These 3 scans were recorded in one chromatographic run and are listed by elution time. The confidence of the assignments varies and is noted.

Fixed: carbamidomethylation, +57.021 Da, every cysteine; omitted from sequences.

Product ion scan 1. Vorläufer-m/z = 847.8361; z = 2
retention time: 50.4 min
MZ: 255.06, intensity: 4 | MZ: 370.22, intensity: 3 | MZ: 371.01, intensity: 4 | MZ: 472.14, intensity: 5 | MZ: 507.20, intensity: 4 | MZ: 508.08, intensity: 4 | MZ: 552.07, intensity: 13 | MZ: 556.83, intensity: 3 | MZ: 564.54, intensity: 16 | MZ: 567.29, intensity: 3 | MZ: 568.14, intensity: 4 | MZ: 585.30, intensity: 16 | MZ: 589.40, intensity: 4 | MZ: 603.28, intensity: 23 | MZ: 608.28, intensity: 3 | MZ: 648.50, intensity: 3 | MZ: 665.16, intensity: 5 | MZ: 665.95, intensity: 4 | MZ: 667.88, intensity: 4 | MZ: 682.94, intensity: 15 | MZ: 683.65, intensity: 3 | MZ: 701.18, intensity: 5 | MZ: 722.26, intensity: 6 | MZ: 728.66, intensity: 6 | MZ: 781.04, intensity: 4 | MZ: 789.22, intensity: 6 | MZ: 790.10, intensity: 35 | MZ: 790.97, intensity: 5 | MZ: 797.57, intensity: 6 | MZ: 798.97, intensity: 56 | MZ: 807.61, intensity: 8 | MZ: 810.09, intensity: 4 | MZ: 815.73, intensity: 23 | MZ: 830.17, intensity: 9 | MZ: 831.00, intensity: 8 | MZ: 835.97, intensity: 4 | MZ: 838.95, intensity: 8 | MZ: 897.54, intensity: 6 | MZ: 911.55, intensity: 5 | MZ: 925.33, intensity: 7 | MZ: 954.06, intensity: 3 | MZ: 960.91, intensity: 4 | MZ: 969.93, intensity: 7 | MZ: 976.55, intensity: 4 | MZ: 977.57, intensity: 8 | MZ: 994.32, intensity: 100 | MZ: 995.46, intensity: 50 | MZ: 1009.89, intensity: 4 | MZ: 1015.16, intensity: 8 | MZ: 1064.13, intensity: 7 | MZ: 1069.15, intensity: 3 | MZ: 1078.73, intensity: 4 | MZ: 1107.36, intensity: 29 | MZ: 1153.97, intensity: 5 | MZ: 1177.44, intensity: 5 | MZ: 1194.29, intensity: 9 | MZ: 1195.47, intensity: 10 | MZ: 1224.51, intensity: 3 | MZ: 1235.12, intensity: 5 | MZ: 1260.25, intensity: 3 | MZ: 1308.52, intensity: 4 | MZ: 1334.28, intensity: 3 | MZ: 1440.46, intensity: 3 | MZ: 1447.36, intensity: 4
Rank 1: S(ph)SDMSLPDSMGAFNR, 60% or SS(ph)DMSLPDSMGAFNR, 35%
Localization is not certain.
Source protein: Transmembrane protein 255A (Tmem255a, Q8BHW5)
Marked peaks (top candidate):
MZ: 255.06, intensity: 4, ion: b2 | MZ: 370.22, intensity: 3, ion: ? | MZ: 371.01, intensity: 4, ion: ? | MZ: 472.14, intensity: 5, ion: ? | MZ: 507.20, intensity: 4, ion: y4 | MZ: 508.08, intensity: 4, ion: ? | MZ: 552.07, intensity: 13, ion: ? | MZ: 556.83, intensity: 3, ion: ? | MZ: 564.54, intensity: 16, ion: ? | MZ: 567.29, intensity: 3, ion: ? | MZ: 568.14, intensity: 4, ion: ? | MZ: 585.30, intensity: 16, ion: ? | MZ: 589.40, intensity: 4, ion: ? | MZ: 603.28, intensity: 23, ion: b6-H3PO4 | MZ: 608.28, intensity: 3, ion: ? | MZ: 648.50, intensity: 3, ion: ? | MZ: 665.16, intensity: 5, ion: ? | MZ: 665.95, intensity: 4, ion: ? | MZ: 667.88, intensity: 4, ion: ? | MZ: 682.94, intensity: 15, ion: b6-H2O | MZ: 683.65, intensity: 3, ion: ? | MZ: 701.18, intensity: 5, ion: b6 | MZ: 722.26, intensity: 6, ion: ? | MZ: 728.66, intensity: 6, ion: ? | MZ: 781.04, intensity: 4, ion: ? | MZ: 789.22, intensity: 6, ion: ? | MZ: 790.10, intensity: 35, ion: ? | MZ: 790.97, intensity: 5, ion: ? | MZ: 797.57, intensity: 6, ion: ? | MZ: 798.97, intensity: 56, ion: p-H3PO4^2 | MZ: 807.61, intensity: 8, ion: ? | MZ: 810.09, intensity: 4, ion: ? | MZ: 815.73, intensity: 23, ion: ? | MZ: 830.17, intensity: 9, ion: ? | MZ: 831.00, intensity: 8, ion: ? | MZ: 835.97, intensity: 4, ion: ? | MZ: 838.95, intensity: 8, ion: ? | MZ: 897.54, intensity: 6, ion: ? | MZ: 911.55, intensity: 5, ion: ? | MZ: 925.33, intensity: 7, ion: ? | MZ: 954.06, intensity: 3, ion: ? | MZ: 960.91, intensity: 4, ion: ? | MZ: 969.93, intensity: 7, ion: ? | MZ: 976.55, intensity: 4, ion: ? | MZ: 977.57, intensity: 8, ion: ? | MZ: 994.32, intensity: 100, ion: y9 | MZ: 995.46, intensity: 50, ion: y9 iso1 | MZ: 1009.89, intensity: 4, ion: ? | MZ: 1015.16, intensity: 8, ion: ? | MZ: 1064.13, intensity: 7, ion: ? | MZ: 1069.15, intensity: 3, ion: ? | MZ: 1078.73, intensity: 4, ion: ? | MZ: 1107.36, intensity: 29, ion: y10 | MZ: 1153.97, intensity: 5, ion: ? | MZ: 1177.44, intensity: 5, ion: y11-NH3 | MZ: 1194.29, intensity: 9, ion: y11 | MZ: 1195.47, intensity: 10, ion: ? | MZ: 1224.51, intensity: 3, ion: ? | MZ: 1235.12, intensity: 5, ion: ? | MZ: 1260.25, intensity: 3, ion: ? | MZ: 1308.52, intensity: 4, ion: ? | MZ: 1334.28, intensity: 3, ion: ? | MZ: 1440.46, intensity: 3, ion: y13 | MZ: 1447.36, intensity: 4, ion: ?

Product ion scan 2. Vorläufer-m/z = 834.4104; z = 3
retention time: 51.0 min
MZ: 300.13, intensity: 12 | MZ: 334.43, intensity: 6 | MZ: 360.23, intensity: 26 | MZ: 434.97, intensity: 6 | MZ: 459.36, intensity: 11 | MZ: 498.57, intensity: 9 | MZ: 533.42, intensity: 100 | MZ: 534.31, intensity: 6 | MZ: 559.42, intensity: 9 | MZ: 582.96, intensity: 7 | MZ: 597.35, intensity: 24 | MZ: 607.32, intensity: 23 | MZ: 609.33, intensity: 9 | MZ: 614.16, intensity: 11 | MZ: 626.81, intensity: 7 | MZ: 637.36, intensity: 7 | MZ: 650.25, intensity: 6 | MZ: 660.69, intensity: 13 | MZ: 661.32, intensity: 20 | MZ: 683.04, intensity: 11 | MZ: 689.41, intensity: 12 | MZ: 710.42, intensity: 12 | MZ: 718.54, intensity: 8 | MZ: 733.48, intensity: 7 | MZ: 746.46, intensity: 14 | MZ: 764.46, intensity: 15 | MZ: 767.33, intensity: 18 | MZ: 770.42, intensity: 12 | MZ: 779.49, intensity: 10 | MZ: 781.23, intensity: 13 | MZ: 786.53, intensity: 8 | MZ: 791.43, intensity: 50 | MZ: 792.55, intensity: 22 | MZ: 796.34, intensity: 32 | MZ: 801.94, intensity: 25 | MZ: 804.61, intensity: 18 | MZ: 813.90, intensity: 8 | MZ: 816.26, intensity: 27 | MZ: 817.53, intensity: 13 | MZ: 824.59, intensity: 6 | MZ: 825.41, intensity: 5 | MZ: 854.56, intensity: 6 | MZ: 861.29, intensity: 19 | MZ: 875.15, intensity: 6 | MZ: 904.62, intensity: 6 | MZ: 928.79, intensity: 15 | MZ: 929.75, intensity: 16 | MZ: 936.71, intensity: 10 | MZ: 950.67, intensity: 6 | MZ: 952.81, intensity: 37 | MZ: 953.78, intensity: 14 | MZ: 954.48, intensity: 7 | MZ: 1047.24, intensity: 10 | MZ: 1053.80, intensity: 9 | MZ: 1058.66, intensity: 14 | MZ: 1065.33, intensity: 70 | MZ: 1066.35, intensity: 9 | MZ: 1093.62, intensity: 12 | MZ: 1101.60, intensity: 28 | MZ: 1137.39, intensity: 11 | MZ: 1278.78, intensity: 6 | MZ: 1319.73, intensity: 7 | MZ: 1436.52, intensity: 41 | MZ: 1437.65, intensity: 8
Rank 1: SLVSPIPSPTGTISVPNSCPAS(ph)PR, 90%
Mods: phosphorylation on S22
Formula: C104H174N29O38PS
Theoretical neutral mass: 2500.2033 Da
Explained intensity: 46%
Source protein: Forkhead box protein K1 (Foxk1, P42128)
Marked peaks:
MZ: 300.13, intensity: 12, ion: b3 | MZ: 334.43, intensity: 6, ion: ? | MZ: 360.23, intensity: 26, ion: ? | MZ: 434.97, intensity: 6, ion: ? | MZ: 459.36, intensity: 11, ion: ? | MZ: 498.57, intensity: 9, ion: ? | MZ: 533.42, intensity: 100, ion: y9^2 | MZ: 534.31, intensity: 6, ion: ? | MZ: 559.42, intensity: 9, ion: ? | MZ: 582.96, intensity: 7, ion: y10^2 | MZ: 597.35, intensity: 24, ion: b6 | MZ: 607.32, intensity: 23, ion: y5 | MZ: 609.33, intensity: 9, ion: ? | MZ: 614.16, intensity: 11, ion: ? | MZ: 626.81, intensity: 7, ion: ? | MZ: 637.36, intensity: 7, ion: ? | MZ: 650.25, intensity: 6, ion: ? | MZ: 660.69, intensity: 13, ion: ? | MZ: 661.32, intensity: 20, ion: ? | MZ: 683.04, intensity: 11, ion: y12^2 | MZ: 689.41, intensity: 12, ion: ? | MZ: 710.42, intensity: 12, ion: ? | MZ: 718.54, intensity: 8, ion: ? | MZ: 733.48, intensity: 7, ion: y13^2 | MZ: 746.46, intensity: 14, ion: ? | MZ: 764.46, intensity: 15, ion: ? | MZ: 767.33, intensity: 18, ion: y6 | MZ: 770.42, intensity: 12, ion: ? | MZ: 779.49, intensity: 10, ion: ? | MZ: 781.23, intensity: 13, ion: b8 | MZ: 786.53, intensity: 8, ion: ? | MZ: 791.43, intensity: 50, ion: ? | MZ: 792.55, intensity: 22, ion: ? | MZ: 796.34, intensity: 32, ion: ? | MZ: 801.94, intensity: 25, ion: p-H3PO4^3 | MZ: 804.61, intensity: 18, ion: ? | MZ: 813.90, intensity: 8, ion: ? | MZ: 816.26, intensity: 27, ion: ? | MZ: 817.53, intensity: 13, ion: ? | MZ: 824.59, intensity: 6, ion: b17^2 | MZ: 825.41, intensity: 5, ion: ? | MZ: 854.56, intensity: 6, ion: ? | MZ: 861.29, intensity: 19, ion: y16^2 | MZ: 875.15, intensity: 6, ion: ? | MZ: 904.62, intensity: 6, ion: ? | MZ: 928.79, intensity: 15, ion: ? | MZ: 929.75, intensity: 16, ion: ? | MZ: 936.71, intensity: 10, ion: ? | MZ: 950.67, intensity: 6, ion: ? | MZ: 952.81, intensity: 37, ion: y18^2 | MZ: 953.78, intensity: 14, ion: ? | MZ: 954.48, intensity: 7, ion: ? | MZ: 1047.24, intensity: 10, ion: ? | MZ: 1053.80, intensity: 9, ion: ? | MZ: 1058.66, intensity: 14, ion: ? | MZ: 1065.33, intensity: 70, ion: y9 | MZ: 1066.35, intensity: 9, ion: y9 iso1 | MZ: 1093.62, intensity: 12, ion: ? | MZ: 1101.60, intensity: 28, ion: y21^2 | MZ: 1137.39, intensity: 11, ion: b12 | MZ: 1278.78, intensity: 6, ion: ? | MZ: 1319.73, intensity: 7, ion: b14-H2O | MZ: 1436.52, intensity: 41, ion: b15 | MZ: 1437.65, intensity: 8, ion: b15 iso1

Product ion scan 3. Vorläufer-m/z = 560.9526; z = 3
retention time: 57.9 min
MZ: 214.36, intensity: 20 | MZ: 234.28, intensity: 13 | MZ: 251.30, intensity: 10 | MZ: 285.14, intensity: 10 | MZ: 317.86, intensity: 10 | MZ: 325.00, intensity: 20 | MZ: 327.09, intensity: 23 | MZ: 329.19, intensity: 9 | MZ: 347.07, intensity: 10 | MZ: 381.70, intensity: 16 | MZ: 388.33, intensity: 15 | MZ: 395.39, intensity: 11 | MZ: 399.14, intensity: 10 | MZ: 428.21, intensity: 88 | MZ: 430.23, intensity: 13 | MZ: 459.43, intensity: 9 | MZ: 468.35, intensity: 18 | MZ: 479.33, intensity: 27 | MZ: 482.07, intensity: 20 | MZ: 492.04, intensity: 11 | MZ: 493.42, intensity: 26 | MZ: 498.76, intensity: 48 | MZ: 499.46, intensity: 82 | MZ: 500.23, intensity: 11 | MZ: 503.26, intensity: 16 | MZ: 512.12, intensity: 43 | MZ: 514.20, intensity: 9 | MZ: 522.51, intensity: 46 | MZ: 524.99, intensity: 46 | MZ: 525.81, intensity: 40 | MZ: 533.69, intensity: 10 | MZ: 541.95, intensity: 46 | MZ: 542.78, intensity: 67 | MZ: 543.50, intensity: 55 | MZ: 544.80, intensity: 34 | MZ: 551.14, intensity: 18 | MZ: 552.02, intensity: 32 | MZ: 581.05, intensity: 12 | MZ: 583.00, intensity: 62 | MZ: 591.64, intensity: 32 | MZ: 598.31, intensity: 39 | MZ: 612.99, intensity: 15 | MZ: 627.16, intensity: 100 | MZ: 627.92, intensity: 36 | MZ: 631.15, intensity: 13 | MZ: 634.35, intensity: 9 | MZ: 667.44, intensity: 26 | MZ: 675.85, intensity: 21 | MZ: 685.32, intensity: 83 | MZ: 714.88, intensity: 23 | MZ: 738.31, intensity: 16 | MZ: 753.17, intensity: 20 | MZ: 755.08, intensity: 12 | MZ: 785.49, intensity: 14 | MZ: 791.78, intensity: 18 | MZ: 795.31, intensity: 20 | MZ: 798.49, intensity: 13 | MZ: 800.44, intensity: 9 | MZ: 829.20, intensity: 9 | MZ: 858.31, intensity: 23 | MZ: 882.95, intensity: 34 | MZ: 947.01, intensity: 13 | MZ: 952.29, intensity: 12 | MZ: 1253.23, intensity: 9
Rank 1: S(ph)LSELCLISVAPGVR, 80% or SLS(ph)ELCLISVAPGVR, 20%
Localization is not certain.
Source protein: Pleckstrin homology domain-containing family G member 5 (Plekhg5, Q66T02)
Marked peaks (top candidate):
MZ: 214.36, intensity: 20, ion: ? | MZ: 234.28, intensity: 13, ion: ? | MZ: 251.30, intensity: 10, ion: ? | MZ: 285.14, intensity: 10, ion: ? | MZ: 317.86, intensity: 10, ion: ? | MZ: 325.00, intensity: 20, ion: ? | MZ: 327.09, intensity: 23, ion: ? | MZ: 329.19, intensity: 9, ion: ? | MZ: 347.07, intensity: 10, ion: ? | MZ: 381.70, intensity: 16, ion: ? | MZ: 388.33, intensity: 15, ion: ? | MZ: 395.39, intensity: 11, ion: ? | MZ: 399.14, intensity: 10, ion: b4-H3PO4 | MZ: 428.21, intensity: 88, ion: y4 | MZ: 430.23, intensity: 13, ion: ? | MZ: 459.43, intensity: 9, ion: ? | MZ: 468.35, intensity: 18, ion: ? | MZ: 479.33, intensity: 27, ion: ? | MZ: 482.07, intensity: 20, ion: ? | MZ: 492.04, intensity: 11, ion: ? | MZ: 493.42, intensity: 26, ion: b9-H3PO4^2 | MZ: 498.76, intensity: 48, ion: b8^2 | MZ: 499.46, intensity: 82, ion: ? | MZ: 500.23, intensity: 11, ion: ? | MZ: 503.26, intensity: 16, ion: ? | MZ: 512.12, intensity: 43, ion: ? | MZ: 514.20, intensity: 9, ion: ? | MZ: 522.51, intensity: 46, ion: ? | MZ: 524.99, intensity: 46, ion: ? | MZ: 525.81, intensity: 40, ion: ? | MZ: 533.69, intensity: 10, ion: ? | MZ: 541.95, intensity: 46, ion: b9^2 | MZ: 542.78, intensity: 67, ion: ? | MZ: 543.50, intensity: 55, ion: ? | MZ: 544.80, intensity: 34, ion: ? | MZ: 551.14, intensity: 18, ion: ? | MZ: 552.02, intensity: 32, ion: ? | MZ: 581.05, intensity: 12, ion: ? | MZ: 583.00, intensity: 62, ion: b10-H2O^2 | MZ: 591.64, intensity: 32, ion: b10^2 | MZ: 598.31, intensity: 39, ion: y6 | MZ: 612.99, intensity: 15, ion: ? | MZ: 627.16, intensity: 100, ion: b11^2 | MZ: 627.92, intensity: 36, ion: ? | MZ: 631.15, intensity: 13, ion: ? | MZ: 634.35, intensity: 9, ion: ? | MZ: 667.44, intensity: 26, ion: ? | MZ: 675.85, intensity: 21, ion: b12^2 | MZ: 685.32, intensity: 83, ion: y7 | MZ: 714.88, intensity: 23, ion: ? | MZ: 738.31, intensity: 16, ion: ? | MZ: 753.17, intensity: 20, ion: ? | MZ: 755.08, intensity: 12, ion: ? | MZ: 785.49, intensity: 14, ion: ? | MZ: 791.78, intensity: 18, ion: ? | MZ: 795.31, intensity: 20, ion: ? | MZ: 798.49, intensity: 13, ion: y8 | MZ: 800.44, intensity: 9, ion: ? | MZ: 829.20, intensity: 9, ion: ? | MZ: 858.31, intensity: 23, ion: ? | MZ: 882.95, intensity: 34, ion: ? | MZ: 947.01, intensity: 13, ion: ? | MZ: 952.29, intensity: 12, ion: ? | MZ: 1253.23, intensity: 9, ion: ?

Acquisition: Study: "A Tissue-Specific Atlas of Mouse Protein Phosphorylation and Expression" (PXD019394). The biological source of the sample is Mus musculus. Tissue protein extracts separated by SDS-PAGE (65 µg), gel slices digested in-gel with trypsin; phosphopeptides enriched by SCX fractionation and IMAC; LC-MS/MS on LTQ-Velos-Orbitrap. Sample conditions: run type: fraction series; material: testis; extract: phosphopeptides, SCX-IMAC enrichment; fraction: 3. Proteins were cut into peptides with trypsin. Fragmentation technique: CID. MS2 resolution: low (0.5 m/z tolerance).